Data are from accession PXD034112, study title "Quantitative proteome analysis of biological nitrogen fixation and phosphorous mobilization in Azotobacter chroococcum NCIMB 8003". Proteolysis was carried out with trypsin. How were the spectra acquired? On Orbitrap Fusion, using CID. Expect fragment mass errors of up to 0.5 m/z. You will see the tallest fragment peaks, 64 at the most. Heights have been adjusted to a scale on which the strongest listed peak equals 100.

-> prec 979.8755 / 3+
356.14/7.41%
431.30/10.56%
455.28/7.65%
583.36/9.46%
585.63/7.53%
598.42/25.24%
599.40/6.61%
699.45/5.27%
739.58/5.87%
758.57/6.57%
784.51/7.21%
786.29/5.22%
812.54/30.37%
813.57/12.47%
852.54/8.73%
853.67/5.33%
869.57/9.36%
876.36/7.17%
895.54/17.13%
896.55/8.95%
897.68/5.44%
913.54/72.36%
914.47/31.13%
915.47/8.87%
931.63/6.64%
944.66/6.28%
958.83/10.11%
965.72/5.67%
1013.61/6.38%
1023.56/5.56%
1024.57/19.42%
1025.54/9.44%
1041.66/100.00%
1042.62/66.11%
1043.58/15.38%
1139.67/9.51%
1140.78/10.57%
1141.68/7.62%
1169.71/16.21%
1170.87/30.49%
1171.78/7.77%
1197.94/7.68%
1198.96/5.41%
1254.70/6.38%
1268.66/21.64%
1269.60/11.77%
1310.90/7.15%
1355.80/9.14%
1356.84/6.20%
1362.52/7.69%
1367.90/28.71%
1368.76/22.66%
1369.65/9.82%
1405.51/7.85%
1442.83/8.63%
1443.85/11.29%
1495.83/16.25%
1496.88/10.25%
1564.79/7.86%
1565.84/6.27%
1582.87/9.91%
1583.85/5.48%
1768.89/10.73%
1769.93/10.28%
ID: RVNLDTITPEEVQSWKPGETLLLNGK
Certainty: very strong, 99%
Other candidates: none close
Explained intensity: 77%; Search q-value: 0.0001; Residues whose order the peaks leave open: R1-D5, P9-E10, G18-E19, T20-L21, N24-K26
Fragment matches:
1041.66 y10
913.54 b8
1042.62 y10+i
914.47 b8+i
1170.87 y21^2
812.54 b7
1367.90 b24^2 or b12
598.42 b5
1268.66 b11
1024.57 y10-17
895.54 b8-18
1495.83 b13
1169.71 y11
813.57 b7+i
1269.60 b11+i
1768.89 b15
431.30 y4
1769.93 b15+i
1496.88 b13+i
1582.87 b14
1139.67 b10
1025.54 y10-17+i
869.57 y8-18
1355.80 y12
1442.83 y13
1564.79 b14-18
1197.94 b21^2
455.28 a4
585.63 y11^2
784.51 a7
1310.90 b23^2
599.40 b5+i
758.57 y7
944.66 y9
1356.84 y12+i
739.58 b13-18^2
1023.56 y10-18
1583.85 b14+i
699.45 b6
786.29 y14^2